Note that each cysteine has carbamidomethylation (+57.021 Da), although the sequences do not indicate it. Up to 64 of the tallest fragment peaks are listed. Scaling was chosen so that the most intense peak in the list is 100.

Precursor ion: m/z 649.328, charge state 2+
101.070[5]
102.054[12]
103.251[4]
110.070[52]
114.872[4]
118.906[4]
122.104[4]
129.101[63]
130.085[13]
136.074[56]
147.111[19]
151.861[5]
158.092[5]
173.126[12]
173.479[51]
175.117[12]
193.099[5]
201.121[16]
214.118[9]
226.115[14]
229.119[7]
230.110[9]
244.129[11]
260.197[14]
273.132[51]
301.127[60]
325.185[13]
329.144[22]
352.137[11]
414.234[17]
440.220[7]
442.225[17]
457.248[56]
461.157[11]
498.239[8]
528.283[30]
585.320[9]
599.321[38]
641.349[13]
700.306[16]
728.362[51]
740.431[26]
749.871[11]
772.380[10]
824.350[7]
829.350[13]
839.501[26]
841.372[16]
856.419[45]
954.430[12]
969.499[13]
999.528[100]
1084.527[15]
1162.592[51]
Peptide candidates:
1) GGVDLQEAAPQGR - 0.99
Share of listed intensity explained: 30%
Bond coverage: 8 of 12
From protein: Voltage-gated delayed rectifier potassium channel KCNH4 (ROHU_029285, A0A498LZM8)
Organism: Labeo rohita
Precursor neutral mass: 1296.641 Da
Residues the ladder does not order: G1-V3, P10-G12
Annotated peaks:
101.070[5] [imm. Q]
102.054[12] [imm. E]
103.251[4] [none]
110.070[52] [none]
114.872[4] [none]
118.906[4] [none]
122.104[4] [none]
129.101[63] [none]
130.085[13] [none]
136.074[56] [none]
147.111[19] [none]
151.861[5] [none]
158.092[5] [y1-NH3]
173.126[12] [none]
173.479[51] [none]
175.117[12] [y1]
193.099[5] [none]
201.121[16] [none]
214.118[9] [b3]
226.115[14] [none]
229.119[7] [none]
230.110[9] [none]
244.129[11] [none]
260.197[14] [none]
273.132[51] [none]
301.127[60] [none]
325.185[13] [none]
329.144[22] [b4]
352.137[11] [none]
414.234[17] [a5]
440.220[7] [y4-NH3]
442.225[17] [b5]
457.248[56] [y4]
461.157[11] [none]
498.239[8] [none]
528.283[30] [y5]
585.320[9] [none]
599.321[38] [y6]
641.349[13] [none]
700.306[16] [none]
728.362[51] [y7]
740.431[26] [none]
749.871[11] [none]
772.380[10] [none]
824.350[7] [none]
829.350[13] [none]
839.501[26] [none]
841.372[16] [none]
856.419[45] [y8]
954.430[12] [none]
969.499[13] [y9]
999.528[100] [none]
1084.527[15] [y10]
1162.592[51] [none]

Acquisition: Organism(s): Labeo rohita. The sample: material: intestine tissue; treatment: vehicle (PBS injection); time: 48 hours post infection. Protease for the digest: trypsin. Spectra were recorded on Orbitrap Fusion using HCD fragmentation.